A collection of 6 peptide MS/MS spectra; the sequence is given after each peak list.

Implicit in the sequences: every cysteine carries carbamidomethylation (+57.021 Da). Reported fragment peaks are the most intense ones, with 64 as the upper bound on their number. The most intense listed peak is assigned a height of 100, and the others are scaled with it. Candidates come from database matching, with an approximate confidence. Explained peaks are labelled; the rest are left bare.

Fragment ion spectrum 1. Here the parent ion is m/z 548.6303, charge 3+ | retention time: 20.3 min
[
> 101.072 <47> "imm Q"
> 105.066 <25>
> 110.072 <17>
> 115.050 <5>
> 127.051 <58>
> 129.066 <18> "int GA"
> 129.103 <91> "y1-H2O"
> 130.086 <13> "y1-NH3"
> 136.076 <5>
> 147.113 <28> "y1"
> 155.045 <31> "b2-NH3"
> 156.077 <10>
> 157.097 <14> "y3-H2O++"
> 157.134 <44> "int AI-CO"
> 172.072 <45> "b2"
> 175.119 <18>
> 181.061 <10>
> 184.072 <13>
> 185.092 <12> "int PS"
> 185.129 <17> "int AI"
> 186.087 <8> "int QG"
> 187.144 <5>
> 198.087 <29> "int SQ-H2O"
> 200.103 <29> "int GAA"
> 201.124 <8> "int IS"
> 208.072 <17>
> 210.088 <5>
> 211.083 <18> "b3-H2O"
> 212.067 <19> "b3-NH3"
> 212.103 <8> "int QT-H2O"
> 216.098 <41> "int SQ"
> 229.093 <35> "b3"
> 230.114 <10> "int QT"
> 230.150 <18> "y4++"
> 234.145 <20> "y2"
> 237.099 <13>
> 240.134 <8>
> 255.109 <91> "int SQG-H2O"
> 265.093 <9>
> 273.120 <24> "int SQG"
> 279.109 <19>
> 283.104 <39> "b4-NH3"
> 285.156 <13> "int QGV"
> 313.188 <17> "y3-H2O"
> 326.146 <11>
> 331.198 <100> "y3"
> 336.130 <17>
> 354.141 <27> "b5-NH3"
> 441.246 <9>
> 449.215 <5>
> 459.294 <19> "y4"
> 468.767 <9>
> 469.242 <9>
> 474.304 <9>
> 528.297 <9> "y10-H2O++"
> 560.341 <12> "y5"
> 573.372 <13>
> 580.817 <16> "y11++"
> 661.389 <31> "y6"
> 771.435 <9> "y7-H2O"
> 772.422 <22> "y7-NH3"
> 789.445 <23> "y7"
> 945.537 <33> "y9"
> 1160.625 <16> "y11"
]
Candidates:
1) GNGAAISQGVQTTKPSK (prob. 99%)
Explained intensity: 78%
Protein's organism: Equus caballus

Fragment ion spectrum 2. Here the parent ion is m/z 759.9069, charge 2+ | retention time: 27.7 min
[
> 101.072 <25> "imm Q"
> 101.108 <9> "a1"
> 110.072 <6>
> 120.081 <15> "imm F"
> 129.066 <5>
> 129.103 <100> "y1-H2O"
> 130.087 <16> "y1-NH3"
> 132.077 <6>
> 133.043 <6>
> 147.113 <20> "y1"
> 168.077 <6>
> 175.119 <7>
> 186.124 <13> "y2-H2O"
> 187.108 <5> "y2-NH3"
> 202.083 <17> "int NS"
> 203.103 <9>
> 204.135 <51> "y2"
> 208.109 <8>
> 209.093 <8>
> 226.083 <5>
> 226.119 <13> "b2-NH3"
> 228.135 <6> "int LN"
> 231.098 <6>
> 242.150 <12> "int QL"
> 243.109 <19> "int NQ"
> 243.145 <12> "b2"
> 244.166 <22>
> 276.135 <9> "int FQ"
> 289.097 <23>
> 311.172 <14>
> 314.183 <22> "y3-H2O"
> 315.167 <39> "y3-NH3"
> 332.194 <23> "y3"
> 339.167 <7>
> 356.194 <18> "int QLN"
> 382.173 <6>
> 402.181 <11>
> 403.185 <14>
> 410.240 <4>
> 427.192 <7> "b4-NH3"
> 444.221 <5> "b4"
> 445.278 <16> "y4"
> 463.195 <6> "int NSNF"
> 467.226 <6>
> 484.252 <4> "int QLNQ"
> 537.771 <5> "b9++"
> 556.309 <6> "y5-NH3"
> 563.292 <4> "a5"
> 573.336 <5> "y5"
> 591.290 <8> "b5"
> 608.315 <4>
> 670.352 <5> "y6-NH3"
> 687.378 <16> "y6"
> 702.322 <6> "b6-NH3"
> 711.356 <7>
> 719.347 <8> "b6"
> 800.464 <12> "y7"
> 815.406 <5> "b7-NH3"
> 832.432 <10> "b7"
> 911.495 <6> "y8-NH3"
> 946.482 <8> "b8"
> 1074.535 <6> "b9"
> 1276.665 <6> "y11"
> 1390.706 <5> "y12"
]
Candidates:
1) KNSNFQLNQLQGK (prob. 99%)
Explained intensity: 76%

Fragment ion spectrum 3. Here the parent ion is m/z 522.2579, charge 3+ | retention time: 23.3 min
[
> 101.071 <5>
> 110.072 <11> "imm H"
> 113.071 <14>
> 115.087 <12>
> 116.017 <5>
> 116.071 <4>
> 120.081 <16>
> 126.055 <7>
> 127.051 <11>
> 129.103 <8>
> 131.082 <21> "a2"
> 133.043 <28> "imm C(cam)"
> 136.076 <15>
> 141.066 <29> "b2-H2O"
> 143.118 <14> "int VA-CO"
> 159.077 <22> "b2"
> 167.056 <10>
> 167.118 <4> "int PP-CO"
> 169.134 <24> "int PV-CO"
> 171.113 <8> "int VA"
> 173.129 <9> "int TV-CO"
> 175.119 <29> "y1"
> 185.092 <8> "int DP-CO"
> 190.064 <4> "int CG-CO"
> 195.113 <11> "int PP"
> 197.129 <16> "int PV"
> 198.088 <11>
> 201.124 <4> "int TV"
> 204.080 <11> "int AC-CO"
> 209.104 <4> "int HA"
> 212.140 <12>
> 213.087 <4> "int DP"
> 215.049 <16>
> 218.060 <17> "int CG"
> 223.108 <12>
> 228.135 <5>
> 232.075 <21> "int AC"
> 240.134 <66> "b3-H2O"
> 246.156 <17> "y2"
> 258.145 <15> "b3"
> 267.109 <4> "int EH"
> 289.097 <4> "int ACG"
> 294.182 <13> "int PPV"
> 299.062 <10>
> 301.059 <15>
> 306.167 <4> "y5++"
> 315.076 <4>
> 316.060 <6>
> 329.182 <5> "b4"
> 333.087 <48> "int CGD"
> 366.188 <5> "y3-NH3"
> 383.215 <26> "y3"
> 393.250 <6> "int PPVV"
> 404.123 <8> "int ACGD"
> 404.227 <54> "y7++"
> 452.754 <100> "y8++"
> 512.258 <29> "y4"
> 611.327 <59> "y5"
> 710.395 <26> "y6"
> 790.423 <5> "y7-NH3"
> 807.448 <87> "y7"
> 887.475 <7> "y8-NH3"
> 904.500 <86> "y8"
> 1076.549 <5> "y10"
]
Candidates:
1) GTVACGDPPVVEHAR (prob. 99%)
Explained intensity: 83%
Protein's organism: Equus caballus

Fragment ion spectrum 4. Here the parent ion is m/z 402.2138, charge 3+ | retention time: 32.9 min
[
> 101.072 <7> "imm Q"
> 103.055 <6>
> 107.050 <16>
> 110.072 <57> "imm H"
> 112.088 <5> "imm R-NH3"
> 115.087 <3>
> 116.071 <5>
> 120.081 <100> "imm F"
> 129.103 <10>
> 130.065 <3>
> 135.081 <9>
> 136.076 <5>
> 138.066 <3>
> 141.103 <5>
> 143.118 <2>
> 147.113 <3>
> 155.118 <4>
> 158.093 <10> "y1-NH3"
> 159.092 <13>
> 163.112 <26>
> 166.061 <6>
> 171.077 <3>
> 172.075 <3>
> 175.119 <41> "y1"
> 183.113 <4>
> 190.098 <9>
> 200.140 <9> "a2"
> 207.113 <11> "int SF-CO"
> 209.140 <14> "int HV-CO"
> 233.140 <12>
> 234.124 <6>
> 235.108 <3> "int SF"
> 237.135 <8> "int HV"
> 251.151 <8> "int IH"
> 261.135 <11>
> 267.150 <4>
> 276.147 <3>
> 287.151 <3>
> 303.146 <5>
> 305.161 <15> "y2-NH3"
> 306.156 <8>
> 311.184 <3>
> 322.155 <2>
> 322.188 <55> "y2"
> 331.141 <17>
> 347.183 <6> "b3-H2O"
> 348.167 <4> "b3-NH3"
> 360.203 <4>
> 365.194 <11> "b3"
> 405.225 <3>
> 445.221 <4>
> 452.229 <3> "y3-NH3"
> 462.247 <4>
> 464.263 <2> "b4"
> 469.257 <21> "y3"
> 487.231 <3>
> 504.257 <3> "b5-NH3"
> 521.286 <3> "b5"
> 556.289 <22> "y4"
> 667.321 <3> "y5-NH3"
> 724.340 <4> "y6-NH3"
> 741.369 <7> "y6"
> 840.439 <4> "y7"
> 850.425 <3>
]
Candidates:
1) NIHVGQSFFR (prob. 99%)
Explained intensity: 65%
Protein's organism: Equus caballus

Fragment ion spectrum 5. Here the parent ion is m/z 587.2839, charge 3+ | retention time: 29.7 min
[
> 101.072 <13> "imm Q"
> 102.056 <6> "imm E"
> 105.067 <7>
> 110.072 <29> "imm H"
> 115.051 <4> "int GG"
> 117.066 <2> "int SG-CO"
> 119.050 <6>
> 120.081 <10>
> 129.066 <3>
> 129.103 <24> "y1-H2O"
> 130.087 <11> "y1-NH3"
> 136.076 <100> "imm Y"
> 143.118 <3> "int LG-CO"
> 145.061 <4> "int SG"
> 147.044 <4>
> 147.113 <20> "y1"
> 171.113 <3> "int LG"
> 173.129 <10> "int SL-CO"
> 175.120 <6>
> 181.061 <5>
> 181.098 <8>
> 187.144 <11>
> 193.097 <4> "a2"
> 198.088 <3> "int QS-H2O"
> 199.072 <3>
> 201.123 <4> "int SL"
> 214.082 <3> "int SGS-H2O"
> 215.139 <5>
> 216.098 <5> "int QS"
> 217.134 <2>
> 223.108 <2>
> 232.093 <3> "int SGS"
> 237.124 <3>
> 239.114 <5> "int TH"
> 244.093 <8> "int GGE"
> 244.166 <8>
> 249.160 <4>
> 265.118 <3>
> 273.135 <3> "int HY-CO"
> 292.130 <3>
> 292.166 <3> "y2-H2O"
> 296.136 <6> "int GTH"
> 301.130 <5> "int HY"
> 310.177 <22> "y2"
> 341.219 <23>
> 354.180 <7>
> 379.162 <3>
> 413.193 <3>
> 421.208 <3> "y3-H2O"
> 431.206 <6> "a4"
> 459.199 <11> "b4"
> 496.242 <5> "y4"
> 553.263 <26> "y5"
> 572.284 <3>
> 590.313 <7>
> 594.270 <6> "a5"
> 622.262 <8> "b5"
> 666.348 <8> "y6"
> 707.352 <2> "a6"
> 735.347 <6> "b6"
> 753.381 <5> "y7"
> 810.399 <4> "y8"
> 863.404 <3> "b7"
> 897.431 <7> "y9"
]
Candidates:
1) YGTHYLQSGSLGGEYK (prob. 99%)
Explained intensity: 74%
Protein's organism: Equus caballus

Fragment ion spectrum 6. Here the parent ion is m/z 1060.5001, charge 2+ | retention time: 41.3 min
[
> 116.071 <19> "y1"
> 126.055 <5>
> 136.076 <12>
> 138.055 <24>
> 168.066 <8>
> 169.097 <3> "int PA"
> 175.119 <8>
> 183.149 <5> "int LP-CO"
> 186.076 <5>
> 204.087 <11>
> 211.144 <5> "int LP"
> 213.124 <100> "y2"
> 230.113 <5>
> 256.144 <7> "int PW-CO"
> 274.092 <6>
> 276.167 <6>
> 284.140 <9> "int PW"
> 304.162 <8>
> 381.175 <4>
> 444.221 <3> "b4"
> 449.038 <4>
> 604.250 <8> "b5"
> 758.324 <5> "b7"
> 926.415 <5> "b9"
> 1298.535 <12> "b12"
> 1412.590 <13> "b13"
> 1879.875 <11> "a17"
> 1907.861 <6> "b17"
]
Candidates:
1) RSAECPGPAQEDNPWVLPP (prob. 90%)
Explained intensity: 66%
Protein's organism: Equus caballus

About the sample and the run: The sample originates from Equus caballus. Synovial fluid from horses with varying osteoarthritis severity was analysed by label-free proteomics, both native and after ProteoMiner depletion. The study aims to find protein markers that stratify osteoarthritis severity. The peptides result from digestion with trypsin. The data come from Q Exactive.